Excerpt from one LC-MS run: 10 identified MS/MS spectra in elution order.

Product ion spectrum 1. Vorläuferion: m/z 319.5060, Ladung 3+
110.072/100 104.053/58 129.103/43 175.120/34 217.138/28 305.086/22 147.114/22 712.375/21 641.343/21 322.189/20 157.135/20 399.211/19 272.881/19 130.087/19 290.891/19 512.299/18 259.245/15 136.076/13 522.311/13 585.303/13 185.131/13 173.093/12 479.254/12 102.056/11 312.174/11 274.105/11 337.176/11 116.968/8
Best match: MLAELSHR
Estimated probability: 99%
Mods: none | Organism: Saccharomyces cerevisiae | Neutral mass: 955.496 Da
Assignments:
y1 175.120
y2 312.174
y3 399.211
y4 512.299
y5 641.343
y6 712.375
a2 217.138
int(LA-28) 157.135
int(LA) 185.131
Imm-E 102.056
Imm-M 104.053
Imm-H 110.072

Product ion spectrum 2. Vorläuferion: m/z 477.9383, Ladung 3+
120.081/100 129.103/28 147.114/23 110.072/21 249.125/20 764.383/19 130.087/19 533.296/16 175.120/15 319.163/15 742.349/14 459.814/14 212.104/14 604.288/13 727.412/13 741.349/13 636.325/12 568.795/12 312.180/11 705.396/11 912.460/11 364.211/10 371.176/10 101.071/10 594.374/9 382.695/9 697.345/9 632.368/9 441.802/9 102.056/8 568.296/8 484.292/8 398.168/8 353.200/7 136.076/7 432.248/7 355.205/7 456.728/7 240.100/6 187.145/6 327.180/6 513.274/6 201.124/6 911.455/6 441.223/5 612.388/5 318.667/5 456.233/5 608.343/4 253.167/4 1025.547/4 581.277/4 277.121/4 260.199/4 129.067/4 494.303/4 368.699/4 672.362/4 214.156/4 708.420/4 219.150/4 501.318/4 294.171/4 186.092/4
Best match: IRVDKDPNFSIK
Estimated probability: 99%
Mods: none | Organism: Saccharomyces cerevisiae | Neutral mass: 1430.793 Da
Assignments:
y1 147.114
y2 260.199
y4 494.303
y5 608.343
y6 705.396
y6^2+ 353.200
b4 484.292
b5 612.388
b6 727.412
b6^2+ 364.211
y1-18 129.103
y1-17 130.087
b2-17 253.167
b5-18 594.374
b6-18^2+ 355.205
Imm-F 120.081
Probable second peptide in the scan: FEQLGIHYEHR [z=3] - y1 175.120, b2 277.121, y2 312.180, y3 441.223, y4 604.288, y5 741.349, y7 911.455

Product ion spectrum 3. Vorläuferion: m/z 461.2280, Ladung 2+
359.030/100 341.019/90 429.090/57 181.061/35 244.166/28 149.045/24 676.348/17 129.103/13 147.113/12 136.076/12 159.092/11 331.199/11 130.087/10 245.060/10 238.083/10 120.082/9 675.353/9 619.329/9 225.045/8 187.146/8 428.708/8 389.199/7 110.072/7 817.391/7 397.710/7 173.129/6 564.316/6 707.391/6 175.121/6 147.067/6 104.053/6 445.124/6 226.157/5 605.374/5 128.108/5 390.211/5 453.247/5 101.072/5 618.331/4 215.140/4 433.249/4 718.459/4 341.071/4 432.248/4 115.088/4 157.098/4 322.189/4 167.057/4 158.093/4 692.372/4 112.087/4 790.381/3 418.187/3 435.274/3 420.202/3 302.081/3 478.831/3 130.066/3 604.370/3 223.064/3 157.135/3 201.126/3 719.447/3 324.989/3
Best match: NDQELFR
Estimated probability: 90%
Mods: none | Organism: Saccharomyces cerevisiae | Neutral mass: 920.441 Da
Assignments:
y1 175.121
y2 322.189
y3 435.274
y4 564.316
y5 692.372
y1-17 158.093
y5-17 675.353
y6-17 790.381
Imm-Q 101.072
Imm-R-17 112.087
Imm-F 120.082

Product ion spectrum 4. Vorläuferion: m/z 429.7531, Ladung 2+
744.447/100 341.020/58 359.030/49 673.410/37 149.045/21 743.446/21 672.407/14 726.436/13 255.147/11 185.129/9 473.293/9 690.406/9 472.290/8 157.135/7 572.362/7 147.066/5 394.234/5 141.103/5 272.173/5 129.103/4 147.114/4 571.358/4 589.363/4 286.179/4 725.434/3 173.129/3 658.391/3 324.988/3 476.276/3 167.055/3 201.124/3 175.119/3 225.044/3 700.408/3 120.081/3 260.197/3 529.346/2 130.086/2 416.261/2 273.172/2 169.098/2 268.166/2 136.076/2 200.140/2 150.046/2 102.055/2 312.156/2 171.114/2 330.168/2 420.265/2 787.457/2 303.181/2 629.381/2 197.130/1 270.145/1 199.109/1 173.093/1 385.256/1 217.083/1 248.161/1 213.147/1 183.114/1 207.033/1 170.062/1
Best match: APTLSELK
Estimated probability: 90%
Mods: none | Organism: Saccharomyces cerevisiae | Neutral mass: 857.492 Da
Assignments:
y1 147.114
y2 260.197
y4 476.276
y5 589.363
y6 690.406
y7 787.457
y7^2+ 394.234
b2 169.098
b3 270.145
y1-18 129.103
y1-17 130.086
y5-18 571.358
y5-18^2+ 286.179
y6-18 672.407
a2 141.103
Imm-E 102.055

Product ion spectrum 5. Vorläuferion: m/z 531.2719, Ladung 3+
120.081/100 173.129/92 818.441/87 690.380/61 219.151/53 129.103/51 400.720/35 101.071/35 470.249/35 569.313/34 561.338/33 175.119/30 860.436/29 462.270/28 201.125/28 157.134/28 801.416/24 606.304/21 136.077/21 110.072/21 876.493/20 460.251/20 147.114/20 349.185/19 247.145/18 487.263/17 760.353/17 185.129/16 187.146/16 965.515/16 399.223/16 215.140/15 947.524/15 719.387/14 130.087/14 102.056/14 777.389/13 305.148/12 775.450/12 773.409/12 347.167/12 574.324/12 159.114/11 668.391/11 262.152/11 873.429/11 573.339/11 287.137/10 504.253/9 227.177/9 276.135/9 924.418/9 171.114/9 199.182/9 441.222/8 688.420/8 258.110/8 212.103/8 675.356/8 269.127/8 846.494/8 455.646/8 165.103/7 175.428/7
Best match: KLDGSFEM[Oxidation]VVAHSR
Estimated probability: 90%
Mods: oxidation on M8 | Organism: Saccharomyces cerevisiae | Neutral mass: 1590.794 Da
Assignments:
y1 175.119
y2 262.152
y4 470.249
y5 569.313
y6 668.391
b7 777.389
b8 924.418
b7-17 760.353
Imm-E 102.056
Imm-H 110.072
Imm-F 120.081

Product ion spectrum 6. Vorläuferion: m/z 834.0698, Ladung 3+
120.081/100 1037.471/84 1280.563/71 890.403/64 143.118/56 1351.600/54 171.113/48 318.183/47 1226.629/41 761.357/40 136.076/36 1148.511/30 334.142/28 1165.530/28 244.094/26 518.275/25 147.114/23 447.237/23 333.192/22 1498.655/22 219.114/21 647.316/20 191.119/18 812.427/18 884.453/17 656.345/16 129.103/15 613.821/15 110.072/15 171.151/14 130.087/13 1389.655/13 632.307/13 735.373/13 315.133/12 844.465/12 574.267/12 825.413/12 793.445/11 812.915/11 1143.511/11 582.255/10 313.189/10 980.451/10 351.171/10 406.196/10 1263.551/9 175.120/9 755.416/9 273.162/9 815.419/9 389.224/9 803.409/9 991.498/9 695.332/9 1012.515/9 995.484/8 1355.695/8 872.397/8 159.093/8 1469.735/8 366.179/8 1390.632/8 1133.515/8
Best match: SDELHLDTSYLDVQEVHIDGSK
Estimated probability: 90%
Mods: none | Organism: Saccharomyces cerevisiae | Neutral mass: 2499.188 Da
Assignments:
y1 147.114
y4 406.196
y6 656.345
y7 755.416
y8 884.453
y9 1012.515
b5 582.255
b6 695.332
y1-18 129.103
y1-17 130.087
y3-18 273.162
y9-17 995.484
b9-18 980.451
b10-18 1143.511
Imm-H 110.072
Imm-Y 136.076

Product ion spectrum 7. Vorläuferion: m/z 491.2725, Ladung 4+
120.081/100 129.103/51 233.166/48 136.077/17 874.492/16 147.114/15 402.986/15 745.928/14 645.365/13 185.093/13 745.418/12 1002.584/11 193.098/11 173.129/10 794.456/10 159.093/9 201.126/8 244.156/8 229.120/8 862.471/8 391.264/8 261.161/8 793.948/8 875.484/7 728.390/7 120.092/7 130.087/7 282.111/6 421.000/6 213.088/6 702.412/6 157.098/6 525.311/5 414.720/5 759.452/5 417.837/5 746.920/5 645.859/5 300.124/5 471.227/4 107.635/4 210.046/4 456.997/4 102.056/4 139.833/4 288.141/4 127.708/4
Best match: FIDPSLTWKDIEELKK
Estimated probability: 99%
Mods: none | Organism: Saccharomyces cerevisiae | Neutral mass: 1961.061 Da
Assignments:
y1 147.114
y6 759.452
y7 874.492
y8 1002.584
y10^2+ 645.365
y12^2+ 745.418
y13^2+ 793.948
b2 261.161
y1-18 129.103
y1-17 130.087
a2 233.166
int(PS-28) 157.098
int(SL-28) 173.129
int(PS) 185.093
int(SL) 201.126
int(DP) 213.088
int(ID) 229.120
Imm-E 102.056
Imm-F 120.081
Imm-W 159.093
y13^2+ iso1 794.456

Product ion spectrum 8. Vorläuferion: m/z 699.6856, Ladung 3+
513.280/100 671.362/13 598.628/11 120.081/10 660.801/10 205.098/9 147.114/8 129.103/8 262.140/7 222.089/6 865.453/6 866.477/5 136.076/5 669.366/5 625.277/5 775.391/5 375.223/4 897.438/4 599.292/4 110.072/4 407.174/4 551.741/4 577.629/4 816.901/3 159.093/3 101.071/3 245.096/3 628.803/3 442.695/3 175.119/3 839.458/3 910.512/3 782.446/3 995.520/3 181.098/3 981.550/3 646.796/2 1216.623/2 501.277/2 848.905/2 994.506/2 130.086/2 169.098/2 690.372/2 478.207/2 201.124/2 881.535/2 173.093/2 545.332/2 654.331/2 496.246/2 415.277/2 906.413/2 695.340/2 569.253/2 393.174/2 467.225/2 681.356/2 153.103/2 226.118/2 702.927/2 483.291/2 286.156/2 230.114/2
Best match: FGVPM[Oxidation]GYGGPHAAFFAVIDK
Estimated probability: 99%
Mods: oxidation on M5 | Organism: Saccharomyces cerevisiae | Neutral mass: 2096.035 Da
Assignments:
y1 147.114
y2 262.140
y3 375.223
y5 545.332
y7 839.458
y8 910.512
y9 981.550
y15^2+ 775.391
y16^2+ 848.905
y17^2+ 897.438
y17^3+ 598.628
b2 205.098
y1-18 129.103
y1-17 130.086
b3-18 286.156
Imm-H 110.072
Imm-F 120.081
Imm-Y 136.076

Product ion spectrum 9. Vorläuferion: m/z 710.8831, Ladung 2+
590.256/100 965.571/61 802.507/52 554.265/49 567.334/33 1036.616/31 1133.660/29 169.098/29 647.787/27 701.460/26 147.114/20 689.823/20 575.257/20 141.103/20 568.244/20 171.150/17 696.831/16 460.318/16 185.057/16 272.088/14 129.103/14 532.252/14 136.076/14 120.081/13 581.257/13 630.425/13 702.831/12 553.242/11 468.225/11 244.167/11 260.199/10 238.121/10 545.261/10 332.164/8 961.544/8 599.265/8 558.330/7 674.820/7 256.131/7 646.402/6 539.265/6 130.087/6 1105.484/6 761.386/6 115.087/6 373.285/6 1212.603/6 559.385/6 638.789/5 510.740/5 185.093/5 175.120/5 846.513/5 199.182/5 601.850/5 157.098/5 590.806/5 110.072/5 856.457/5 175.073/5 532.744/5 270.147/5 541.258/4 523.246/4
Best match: VVNM[Oxidation]DSISWLIK
Estimated probability: 90%
Mods: oxidation on M4 | Organism: Saccharomyces cerevisiae | Neutral mass: 1419.752 Da
Assignments:
y1 147.114
y2 260.199
y3 373.285
y5 646.402
y7 846.513
y8 961.544
b5 575.257
y1-18 129.103
y1-17 130.087
a2 171.150

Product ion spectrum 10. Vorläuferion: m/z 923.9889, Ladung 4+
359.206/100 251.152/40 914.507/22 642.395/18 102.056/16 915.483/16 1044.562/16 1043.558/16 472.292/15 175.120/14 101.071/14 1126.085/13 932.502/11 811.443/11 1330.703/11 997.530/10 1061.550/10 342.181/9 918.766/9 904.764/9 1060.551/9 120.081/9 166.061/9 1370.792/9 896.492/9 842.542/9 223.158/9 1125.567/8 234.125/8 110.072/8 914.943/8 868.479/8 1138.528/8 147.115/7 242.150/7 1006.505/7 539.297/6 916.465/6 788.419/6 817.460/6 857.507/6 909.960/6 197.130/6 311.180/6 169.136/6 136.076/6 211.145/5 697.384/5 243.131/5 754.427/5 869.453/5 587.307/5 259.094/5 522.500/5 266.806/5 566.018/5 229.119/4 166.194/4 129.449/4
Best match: LHPLAGLDKGVEYLDLEEEQLSSLEGSQGLIPSR
Estimated probability: 90%
Mods: none | Organism: Saccharomyces cerevisiae | Neutral mass: 3691.926 Da
Assignments:
y1 175.120
y3 359.206
y4 472.292
y6 642.395
y9 914.507
y10 1043.558
y13 1330.703
y17^2+ 915.483
b2 251.152
b8 817.460
b13^2+ 697.384
b15^2+ 811.443
b17^2+ 932.502
b19^2+ 1061.550
b20^2+ 1125.567
b21^3+ 788.419
y3-17 342.181
y9-18 896.492
a2 223.158
int(PL) 211.145
int(LD) 229.119
int(QL) 242.150
int(EE) 259.094
Imm-Q 101.071
Imm-E 102.056
Imm-H 110.072
Imm-Y 136.076
y10 iso1 1044.562

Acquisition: In terms of species, the sample is from Saccharomyces cerevisiae. The study screens AMPylated (and phosphorylated) proteins in yeast mitochondria from wild-type cells and cells lacking the SelO-family AMPylase Fmp40. Percoll-purified mitochondria from both strains were analysed label-free, alongside Trx3-myc pull-downs from both backgrounds. A role for Atp16 serine 29 modification in ATP synthase coupling was then tested with point mutants. Percoll-gradient purified mitochondria from YPGlyA-grown cells, guanidine lysis, acetone precipitation, tryptic digestion; Evosep One with Orbitrap Exploris 480, DDA positive mode; searches include phosphoadenosine (HKSTY) and phosphorylation variable modifications. Sample conditions: material: mitochondria; genotype: fmp40 deletion; method: Orbitrap Exploris 480, DDA positive mode. The protease used was trypsin. Peptides were fragmented with HCD.